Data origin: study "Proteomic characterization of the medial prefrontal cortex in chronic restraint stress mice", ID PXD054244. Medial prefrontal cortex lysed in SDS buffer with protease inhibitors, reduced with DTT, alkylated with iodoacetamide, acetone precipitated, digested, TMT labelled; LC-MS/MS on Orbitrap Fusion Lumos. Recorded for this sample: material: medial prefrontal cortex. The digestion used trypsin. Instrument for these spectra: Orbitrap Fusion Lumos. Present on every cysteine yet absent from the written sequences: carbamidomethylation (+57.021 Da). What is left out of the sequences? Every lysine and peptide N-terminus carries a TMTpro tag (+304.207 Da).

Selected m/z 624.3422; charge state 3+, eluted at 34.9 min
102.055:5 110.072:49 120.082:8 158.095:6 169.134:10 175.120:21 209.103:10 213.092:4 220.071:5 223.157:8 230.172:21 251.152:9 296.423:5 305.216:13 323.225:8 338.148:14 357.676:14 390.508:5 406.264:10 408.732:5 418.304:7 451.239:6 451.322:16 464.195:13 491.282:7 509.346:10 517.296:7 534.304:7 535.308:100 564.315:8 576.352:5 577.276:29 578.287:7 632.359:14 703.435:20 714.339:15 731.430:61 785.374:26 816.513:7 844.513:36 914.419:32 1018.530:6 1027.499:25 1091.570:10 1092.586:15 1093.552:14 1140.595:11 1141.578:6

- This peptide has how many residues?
  Residue count: 13.

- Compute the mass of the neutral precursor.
  In daltons, 1870.005, from (m/z − 1.00728) × 3.

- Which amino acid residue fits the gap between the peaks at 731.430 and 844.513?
  The peaks are 113.083 apart, matching leucine or isoleucine (L/I) with residue mass 113.084.

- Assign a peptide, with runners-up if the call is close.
  TEPVLIEAHICER - 99%

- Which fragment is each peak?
  175.120 is y1; 464.195 is y3; 577.276 is y4; 714.339 is y5; 357.676 is y5²⁺; 785.374 is y6; 914.419 is y7; 1027.499 is y8; 1140.595 is y9; 406.264 is b1; 535.308 is b2; 632.359 is b3; 731.430 is b4; 844.513 is b5; 158.095 is y1-NH3; 517.296 is b2-H2O; 703.435 is a4; 209.103 is internal AH; 223.157 is internal HI-CO; 251.152 is internal HI; 338.148 is internal EAH; 102.055 is imm. E; 110.072 is imm. H; 305.216 is whole tag

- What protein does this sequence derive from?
  Tubulin-specific chaperone D (Tbcd, Q8BYA0), residues 892 to 904.